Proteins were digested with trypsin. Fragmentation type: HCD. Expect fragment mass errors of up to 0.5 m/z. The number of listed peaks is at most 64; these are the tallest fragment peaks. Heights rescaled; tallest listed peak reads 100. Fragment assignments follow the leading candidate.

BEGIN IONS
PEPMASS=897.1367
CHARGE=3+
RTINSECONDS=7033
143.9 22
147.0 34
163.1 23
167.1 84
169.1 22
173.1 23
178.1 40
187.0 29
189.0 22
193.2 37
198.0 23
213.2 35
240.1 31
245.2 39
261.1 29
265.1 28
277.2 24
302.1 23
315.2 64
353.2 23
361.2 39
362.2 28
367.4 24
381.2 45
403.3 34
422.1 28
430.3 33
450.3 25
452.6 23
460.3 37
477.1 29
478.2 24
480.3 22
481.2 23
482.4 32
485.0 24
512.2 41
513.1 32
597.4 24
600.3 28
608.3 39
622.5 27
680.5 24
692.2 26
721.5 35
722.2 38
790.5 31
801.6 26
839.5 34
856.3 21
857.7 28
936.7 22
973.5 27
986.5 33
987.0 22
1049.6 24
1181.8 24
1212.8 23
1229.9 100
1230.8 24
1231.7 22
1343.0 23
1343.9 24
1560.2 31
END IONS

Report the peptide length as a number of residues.
23 amino acid residues.

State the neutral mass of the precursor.
The m/z less the proton mass (1.00728), all multiplied by 3, is 2688.388 Da.

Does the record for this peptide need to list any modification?
Yes (carbamidomethylation on the N-terminus and carbamidomethylation on C2).

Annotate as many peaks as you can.
600.3 (y5+); 986.5 (y8+); 1229.9 (y11+); 381.2 (b2+); 480.3 (b3+); 608.3 (b4+); 721.5 (b5+); 361.2 (b5++); 1049.6 (b8+); 193.2 (a1+); 353.2 (a2+); 1230.8 (y11+ isotope)

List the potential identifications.
  (cam)-YC(cam)VQLSQIQGLIGSVEEQLAQLR (fairly confident, 90%)

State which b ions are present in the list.
b2, b3, b4, b5 and b8.

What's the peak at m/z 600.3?
The peak at m/z 600.3 is the ion y5+, which here means the last 5 residues (LAQLR), charge 1+.